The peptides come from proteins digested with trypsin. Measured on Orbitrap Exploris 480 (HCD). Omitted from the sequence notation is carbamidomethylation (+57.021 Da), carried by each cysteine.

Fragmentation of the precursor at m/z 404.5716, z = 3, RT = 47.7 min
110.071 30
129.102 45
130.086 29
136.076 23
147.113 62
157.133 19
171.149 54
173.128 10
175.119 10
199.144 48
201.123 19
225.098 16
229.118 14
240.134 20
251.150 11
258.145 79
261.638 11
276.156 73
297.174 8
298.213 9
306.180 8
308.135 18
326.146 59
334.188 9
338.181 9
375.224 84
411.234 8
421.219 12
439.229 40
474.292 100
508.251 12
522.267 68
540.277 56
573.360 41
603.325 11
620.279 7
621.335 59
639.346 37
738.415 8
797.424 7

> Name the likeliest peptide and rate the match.
- TSHITVVVVEK: firm, 99%

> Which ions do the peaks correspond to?
* 147.113 = y1
* 276.156 = y2
* 375.224 = y3
* 474.292 = y4
* 573.360 = y5
* 326.146 = b3
* 439.229 = b4
* 540.277 = b5
* 639.346 = b6
* 738.415 = b7
* 129.102 = y1-H2O
* 130.086 = y1-NH3
* 258.145 = y2-H2O
* 308.135 = b3-H2O
* 421.219 = b4-H2O
* 522.267 = b5-H2O
* 261.638 = b5-H2O²⁺
* 621.335 = b6-H2O
* 411.234 = a4
* 171.149 = int(VV-CO)
* 173.128 = int(TV-CO)
* 199.144 = int(VV)
* 201.123 = int(TV)
* 225.098 = int(SH)
* 229.118 = int(VE)
* 251.150 = int(HI)
* 298.213 = int(VVV)
* 338.181 = int(SHI)
* 110.071 = imm(H)

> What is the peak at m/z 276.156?
Ion: y2. m/z: 276.156. Corresponds to the last 2 residues (EK), charge 1+.

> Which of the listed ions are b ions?
b3, b4, b5, b6 and b7.